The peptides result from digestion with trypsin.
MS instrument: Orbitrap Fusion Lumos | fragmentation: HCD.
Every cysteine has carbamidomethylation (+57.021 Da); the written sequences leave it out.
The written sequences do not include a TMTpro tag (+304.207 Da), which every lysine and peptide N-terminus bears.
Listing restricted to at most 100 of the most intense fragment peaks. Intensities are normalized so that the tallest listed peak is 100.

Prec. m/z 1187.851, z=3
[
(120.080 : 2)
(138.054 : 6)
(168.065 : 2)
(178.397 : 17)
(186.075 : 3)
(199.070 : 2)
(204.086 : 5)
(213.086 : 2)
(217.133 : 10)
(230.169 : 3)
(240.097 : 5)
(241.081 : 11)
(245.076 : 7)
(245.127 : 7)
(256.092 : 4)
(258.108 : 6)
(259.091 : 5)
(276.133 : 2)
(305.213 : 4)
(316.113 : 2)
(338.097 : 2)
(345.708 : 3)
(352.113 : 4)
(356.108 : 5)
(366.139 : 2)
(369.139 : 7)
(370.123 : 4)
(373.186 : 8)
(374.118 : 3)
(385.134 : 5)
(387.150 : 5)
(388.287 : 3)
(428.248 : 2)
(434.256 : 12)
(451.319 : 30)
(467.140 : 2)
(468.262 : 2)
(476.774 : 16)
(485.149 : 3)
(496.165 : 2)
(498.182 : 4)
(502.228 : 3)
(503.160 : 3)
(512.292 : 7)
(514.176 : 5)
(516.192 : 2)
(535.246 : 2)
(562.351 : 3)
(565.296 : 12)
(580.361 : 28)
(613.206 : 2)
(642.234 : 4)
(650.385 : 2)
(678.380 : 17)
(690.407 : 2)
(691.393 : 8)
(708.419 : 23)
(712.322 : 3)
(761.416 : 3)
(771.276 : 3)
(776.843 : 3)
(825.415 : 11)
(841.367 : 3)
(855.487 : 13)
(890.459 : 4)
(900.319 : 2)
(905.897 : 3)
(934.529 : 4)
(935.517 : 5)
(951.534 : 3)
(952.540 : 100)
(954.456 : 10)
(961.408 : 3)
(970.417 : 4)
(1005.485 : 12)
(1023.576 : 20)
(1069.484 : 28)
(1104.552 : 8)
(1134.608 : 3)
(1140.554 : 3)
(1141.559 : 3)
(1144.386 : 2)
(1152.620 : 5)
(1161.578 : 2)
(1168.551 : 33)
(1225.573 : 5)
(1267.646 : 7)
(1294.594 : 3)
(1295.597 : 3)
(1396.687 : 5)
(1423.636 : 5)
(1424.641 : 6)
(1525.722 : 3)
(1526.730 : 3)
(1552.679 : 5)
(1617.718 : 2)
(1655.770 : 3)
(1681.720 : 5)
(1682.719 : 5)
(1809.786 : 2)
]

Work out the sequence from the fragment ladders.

The precursor is at m/z 1187.851, its charge is 3+, and its neutral mass is 3560.531 Da.

Start at 19.018 (water plus a proton) and follow the y series from the C-terminus:
y1 451.319: +432.301 = K(+304.21)
y2 580.361: +129.042 = E
y3 708.419: +128.058 = Q
y4 855.487: +147.068 = F
y5 952.540: +97.053 = P
y6 1023.576: +71.036 = A
y7 1152.620: +129.044 = E
y8 1267.646: +115.026 = D
y9 1396.687: +129.041 = E
y10 1525.722: +129.035 = E
Final y -> MH+: 2035.82 = residues left unassigned

b ions: N-terminus first, starting mass one proton (1.007):
b1 434.256: +433.249 = E with the terminal +304.21
b2 565.296: +131.040 = M
b3 678.380: +113.084 = L/I
b4 825.415: +147.035 = M(+15.99)
b5 954.456: +129.041 = E
b6 1069.484: +115.028 = D
b7 1168.551: +99.067 = V
b8 1225.573: +57.022 = G

Joining the ladders at b 1225.573 and y 1525.722: 811.25 = residues left unassigned

These steps get as far as EMLM[Oxidation]EDVG[811.25]EEDEAPFQEK, leaving the gaps open. L = Leu or Ile.

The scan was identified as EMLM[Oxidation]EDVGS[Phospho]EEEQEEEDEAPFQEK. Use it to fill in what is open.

811.25 Da is S[Phospho]EEEQE, whose residues add up to 811.227.
Total: 3560.523 Da calculated, 3560.531 Da from the precursor.

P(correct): 99%
Fragment annotation:
120.080,F immonium
217.133,internal PF-28
240.097,internal EQ-18
241.081,internal EE-18
245.076,internal ED
245.127,internal PF
258.108,internal EQ
259.091,internal EE
276.133,internal FQ
305.213,whole tag
316.113,internal DEA
345.708,y3-18^2+
356.108,internal EED-18
369.139,internal EEQ-18
373.186,internal PFQ
374.118,internal EED
387.150,internal EEQ
428.248,y4^2+
434.256,b1
451.319,y1
468.262,y5-17^2+
476.774,y5^2+
502.228,internal PFQE
503.160,internal EEED
512.292,y6^2+
516.192,internal EEEQ
562.351,y2-18
565.296,b2
580.361,y2
650.385,a3
678.380,b3
690.407,y3-18
691.393,y3-17
708.419,y3
761.416,b4-64
825.415,b4
855.487,y4
890.459,b5-64
934.529,y5-18
935.517,y5-17
952.540,y5
954.456,b5
1005.485,b6-64
1023.576,y6
1069.484,b6
1104.552,b7-64
1134.608,y7-18
1140.554,a7
1141.559,a7 isotope
1152.620,y7
1161.578,b8-64
1168.551,b7
1225.573,b8
1267.646,y8
1294.594,b9-98
1295.597,b9-98 isotope
1396.687,y9
1423.636,b10-98
1424.641,b10-98 isotope
1525.722,y10
1526.730,y10 isotope
1552.679,b11-98
1681.720,b12-98
1682.719,b12-98 isotope
1809.786,b13-98